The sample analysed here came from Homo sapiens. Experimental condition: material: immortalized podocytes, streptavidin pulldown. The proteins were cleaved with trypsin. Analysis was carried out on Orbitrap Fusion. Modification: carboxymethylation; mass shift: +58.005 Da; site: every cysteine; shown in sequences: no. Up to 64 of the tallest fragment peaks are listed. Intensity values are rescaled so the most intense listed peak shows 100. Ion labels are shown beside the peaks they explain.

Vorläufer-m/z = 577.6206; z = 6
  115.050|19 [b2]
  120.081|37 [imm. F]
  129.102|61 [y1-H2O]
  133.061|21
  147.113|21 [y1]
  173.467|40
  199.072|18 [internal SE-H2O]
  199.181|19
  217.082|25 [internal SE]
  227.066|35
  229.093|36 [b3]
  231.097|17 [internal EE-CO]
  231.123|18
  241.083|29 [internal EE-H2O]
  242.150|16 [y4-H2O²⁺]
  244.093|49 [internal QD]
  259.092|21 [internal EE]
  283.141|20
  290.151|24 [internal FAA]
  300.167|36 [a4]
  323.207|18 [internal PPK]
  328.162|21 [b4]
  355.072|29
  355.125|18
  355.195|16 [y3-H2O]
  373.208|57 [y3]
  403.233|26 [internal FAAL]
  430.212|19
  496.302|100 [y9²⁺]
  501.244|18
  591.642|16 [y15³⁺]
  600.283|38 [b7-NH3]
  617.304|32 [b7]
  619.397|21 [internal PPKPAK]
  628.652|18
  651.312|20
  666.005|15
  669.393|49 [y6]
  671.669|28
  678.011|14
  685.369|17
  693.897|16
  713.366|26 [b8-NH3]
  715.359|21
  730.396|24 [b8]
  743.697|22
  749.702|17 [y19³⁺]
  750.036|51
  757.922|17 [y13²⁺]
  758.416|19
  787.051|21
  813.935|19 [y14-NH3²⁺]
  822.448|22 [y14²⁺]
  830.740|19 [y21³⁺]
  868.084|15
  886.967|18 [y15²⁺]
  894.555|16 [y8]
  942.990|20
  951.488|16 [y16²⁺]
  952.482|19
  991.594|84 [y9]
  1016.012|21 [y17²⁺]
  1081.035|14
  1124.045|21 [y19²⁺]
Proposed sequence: GGNVFAALIQDQSEEEEEEEKHPPKPAKPEK
Match confidence: high, 99%
Modifications: none
Chemical formula: C150H234N40O54
Calculated mass: 3459.6794 Da
Mass error: +0.2 ppm
Matched intensity: 67%
From protein: ATP-binding cassette sub-family F member 1 (ABCF1, Q8NE71)
Position in protein: 128-158
Precursor neutral mass: 3459.680 Da
Residues the ladder does not order: F5-A7, I9-Q10, D11-Q12, S13-E14, E19-H22, P24-K25, P26-K28, P29-E30